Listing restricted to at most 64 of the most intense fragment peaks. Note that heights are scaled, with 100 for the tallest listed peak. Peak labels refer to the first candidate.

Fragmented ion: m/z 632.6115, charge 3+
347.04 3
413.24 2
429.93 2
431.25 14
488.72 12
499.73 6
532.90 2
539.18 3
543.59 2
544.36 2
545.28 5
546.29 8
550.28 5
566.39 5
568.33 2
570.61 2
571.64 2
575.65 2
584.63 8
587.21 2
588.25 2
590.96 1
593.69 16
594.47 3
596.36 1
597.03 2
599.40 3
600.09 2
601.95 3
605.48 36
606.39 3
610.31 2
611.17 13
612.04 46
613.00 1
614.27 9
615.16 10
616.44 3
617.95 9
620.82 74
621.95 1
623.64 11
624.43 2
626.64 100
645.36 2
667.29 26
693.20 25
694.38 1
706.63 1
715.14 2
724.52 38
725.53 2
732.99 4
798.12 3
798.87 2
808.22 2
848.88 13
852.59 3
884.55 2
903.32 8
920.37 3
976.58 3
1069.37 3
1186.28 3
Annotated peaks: no assignments
Proposed peptides: no confident match

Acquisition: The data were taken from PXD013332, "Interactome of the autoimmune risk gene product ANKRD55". Source organism: Homo sapiens. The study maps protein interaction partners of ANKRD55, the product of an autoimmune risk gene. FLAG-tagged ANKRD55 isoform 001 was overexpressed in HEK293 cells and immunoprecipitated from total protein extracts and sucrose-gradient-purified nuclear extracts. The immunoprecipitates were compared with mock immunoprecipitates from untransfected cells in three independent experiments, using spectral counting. Experimental condition: strain: HEK293; material: cells; genotype: overexpression of FLAG-ANKRD55 isoform 001; extract: total protein extract, FLAG immunoprecipitate; method: nanoLC-MS/MS, LTQ Orbitrap XL, DDA CID. Proteolysis was carried out with trypsin. Precursor fragmentation: CID. Expect fragment mass errors of up to 0.5 m/z.